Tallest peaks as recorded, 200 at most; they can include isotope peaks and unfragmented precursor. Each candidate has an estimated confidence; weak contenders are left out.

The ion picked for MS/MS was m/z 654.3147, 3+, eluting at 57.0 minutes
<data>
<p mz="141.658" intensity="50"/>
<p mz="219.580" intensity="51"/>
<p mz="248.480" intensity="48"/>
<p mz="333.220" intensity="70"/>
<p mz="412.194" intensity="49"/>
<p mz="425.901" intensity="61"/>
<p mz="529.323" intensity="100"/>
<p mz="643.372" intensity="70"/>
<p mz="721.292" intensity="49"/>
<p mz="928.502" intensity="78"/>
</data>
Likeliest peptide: VGDGM[Oxidation]QDNLSGVENPVSVK (confidence 60%)
Precursor neutral mass: 1959.922 Da
Identified fragments:
| m/z | ion |
|---|---|
| 333.22 | y3 |
| 643.37 | y6 |
| 928.50 | y9 |

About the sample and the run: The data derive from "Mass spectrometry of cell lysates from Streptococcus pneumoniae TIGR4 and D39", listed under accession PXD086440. Organisms in this study: Streptococcus pneumoniae TIGR4 and Streptococcus pneumoniae D39. Cleavage enzyme: trypsin. Note that the instrument was Q Exactive HF.